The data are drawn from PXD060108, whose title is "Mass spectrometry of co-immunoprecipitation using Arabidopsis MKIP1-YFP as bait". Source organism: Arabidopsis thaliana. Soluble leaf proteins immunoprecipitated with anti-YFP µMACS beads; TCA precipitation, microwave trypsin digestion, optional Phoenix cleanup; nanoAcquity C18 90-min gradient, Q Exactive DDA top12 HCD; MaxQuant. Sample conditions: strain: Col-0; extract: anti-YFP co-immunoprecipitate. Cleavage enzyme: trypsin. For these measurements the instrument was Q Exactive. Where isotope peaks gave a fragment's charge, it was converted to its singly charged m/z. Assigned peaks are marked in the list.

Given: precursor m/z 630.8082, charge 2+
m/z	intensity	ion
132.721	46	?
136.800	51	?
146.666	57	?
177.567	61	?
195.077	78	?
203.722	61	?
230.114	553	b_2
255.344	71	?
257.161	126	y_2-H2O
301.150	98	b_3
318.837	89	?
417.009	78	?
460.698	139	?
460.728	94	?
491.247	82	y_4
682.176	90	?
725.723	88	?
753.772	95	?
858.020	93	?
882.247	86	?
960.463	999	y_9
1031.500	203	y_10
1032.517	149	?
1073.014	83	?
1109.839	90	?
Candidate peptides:
1. TQAPSTPSSEQK [very likely, 90%]
Molecular formula: C51H85N15O22
Theoretical neutral mass: 1259.5994 Da
Precursor error: +2.0 ppm
Backbone bonds with an ion: 3 of 11
Precursor neutral mass: 1259.602 Da
Residues whose order the peaks leave open: T1-Q2, P4-S8, S9-K12